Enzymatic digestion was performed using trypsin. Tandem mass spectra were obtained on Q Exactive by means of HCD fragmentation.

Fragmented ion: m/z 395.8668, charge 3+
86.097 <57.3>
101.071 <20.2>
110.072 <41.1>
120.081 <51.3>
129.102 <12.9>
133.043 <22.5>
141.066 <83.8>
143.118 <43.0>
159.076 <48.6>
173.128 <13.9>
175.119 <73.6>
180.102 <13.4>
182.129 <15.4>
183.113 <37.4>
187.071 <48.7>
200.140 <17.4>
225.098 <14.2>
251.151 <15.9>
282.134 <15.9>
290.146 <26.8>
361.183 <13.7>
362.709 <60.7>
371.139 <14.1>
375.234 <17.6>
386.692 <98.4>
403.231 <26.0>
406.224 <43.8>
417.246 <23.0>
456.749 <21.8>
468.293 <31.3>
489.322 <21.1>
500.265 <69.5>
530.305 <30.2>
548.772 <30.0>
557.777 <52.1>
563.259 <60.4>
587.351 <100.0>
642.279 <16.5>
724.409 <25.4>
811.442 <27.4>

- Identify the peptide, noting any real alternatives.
  ADSTSHGIIER
Chance of being right: 0.99

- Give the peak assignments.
  86.097 imm(L/I), 110.072 imm(H), 159.076 a2, 175.119 y1, 187.071 b2, 225.098 SH internal, 362.709 y6^2+, 406.224 y7^2+, 417.246 y3, 456.749 y8^2+, 500.265 y9^2+, 548.772 y10-H2O^2+, 557.777 y10^2+, 587.351 y5, 724.409 y6, 811.442 y7

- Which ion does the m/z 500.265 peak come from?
  The m/z 500.265 peak is y9^2+, meaning the last 9 residues (STSHGIIER), charge 2+.

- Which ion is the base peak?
  m/z 587.351 is y5: the last 5 residues (GIIER), charge 1+.